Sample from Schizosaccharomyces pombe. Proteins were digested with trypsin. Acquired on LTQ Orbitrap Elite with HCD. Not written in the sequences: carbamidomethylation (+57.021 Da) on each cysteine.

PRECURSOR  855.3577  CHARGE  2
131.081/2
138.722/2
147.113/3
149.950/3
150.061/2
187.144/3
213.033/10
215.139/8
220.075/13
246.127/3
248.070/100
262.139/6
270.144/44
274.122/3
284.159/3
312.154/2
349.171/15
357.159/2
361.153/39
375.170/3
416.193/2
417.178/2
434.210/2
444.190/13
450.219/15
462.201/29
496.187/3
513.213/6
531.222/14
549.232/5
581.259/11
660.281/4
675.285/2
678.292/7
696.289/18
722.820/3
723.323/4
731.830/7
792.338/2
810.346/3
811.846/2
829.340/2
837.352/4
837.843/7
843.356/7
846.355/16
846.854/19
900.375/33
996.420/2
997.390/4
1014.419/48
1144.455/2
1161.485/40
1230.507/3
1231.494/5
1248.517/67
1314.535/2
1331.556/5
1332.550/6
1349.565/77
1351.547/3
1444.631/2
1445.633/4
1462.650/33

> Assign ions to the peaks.
y1 +K: 147.113
y2 +D: 262.139
y3 +S: 349.171
y4 +T: 450.219
y5 +M: 581.259
y7 +FD: 843.356
y8 +G: 900.375
y10 +FN: 1161.485
y11 +S: 1248.517
y12 +T: 1349.565
y12++: 675.285
y13 +L: 1462.650
y13++: 731.830
y14++ +C: 811.846
b2 +SC: 248.070
b3 +L: 361.153
b4 +T: 462.201
b5 +S: 549.232
b7 +FN: 810.346
y10-NH3: 1144.455
y11-H2O: 1230.507
y11-NH3: 1231.494
y12-H2O: 1331.556
y12-NH3: 1332.550
y13-H2O: 1444.631
y13-NH3: 1445.633
y13-H2O++: 722.820
b4-H2O: 444.190
b5-H2O: 531.222
b6-H2O: 678.292
b7-H2O: 792.338
b9-H2O: 996.420
a2: 220.075
a4: 434.210
precursor-H2O++: 846.355
precursor-NH3++: 846.854
internal LT-CO: 187.144
internal LT: 215.139
internal CL-CO: 246.127
internal CL: 274.122
internal CLT-H2O: 357.159
internal CLT: 375.170
y13-H2O++ isotope: 723.323

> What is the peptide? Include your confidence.
SCLTSFNGFDMTSDK
Estimated confidence: very high